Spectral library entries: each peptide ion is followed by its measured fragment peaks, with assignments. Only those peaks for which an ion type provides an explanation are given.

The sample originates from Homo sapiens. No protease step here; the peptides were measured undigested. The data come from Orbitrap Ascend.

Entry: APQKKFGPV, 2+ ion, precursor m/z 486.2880
• 141.1024;3.2 = a2+
• 169.0975;1.6 = b2+
• 215.1392;4.8 = y2+
• 272.1610;1.7 = y3+
• 547.3250;4.8 = y5+
• 675.4200;11.0 = y6+
• 757.4366;1.9 = b7+
• 786.4554;12.8 = y7-NH3+
• 803.4794;11.9 = y7+
• 854.4896;1.4 = b8+
• 900.5304;67.3 = y8+
• 971.5687;100.0 = parent+
Confidence in the match: 0.99

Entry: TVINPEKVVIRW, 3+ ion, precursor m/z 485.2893
• 159.0915;1.7 = imm(W)
• 173.1286;51.4 = a2+
• 183.1129;3.0 = b2-H2O+
• 199.1080;3.1 = internal PE-CO
• 200.1397;1.3 = internal IN-CO
• 201.1234;6.7 = b2+
• 227.1026;3.7 = internal PE
• 228.1341;5.5 = internal IN
• 341.1442;1.6 = internal NPE
• 355.1976;3.3 = internal PEK
• 361.1994;1.9 = y2+
• 454.2650;2.1 = internal PEKV
• 474.2822;4.1 = y3+
• 561.8246;1.6 = y9-H2O++
• 573.3517;13.0 = y4+
• 672.4196;17.7 = y5+
• 800.5159;14.1 = y6+
• 929.5553;5.8 = y7+
• 1026.6107;100.0 = y8+
• 1123.6302;6.8 = y9-NH3+
• 1140.6511;26.7 = y9+
• 1253.7363;70.1 = y10+
• 1352.8087;12.7 = y11+
Confidence in the match: 0.99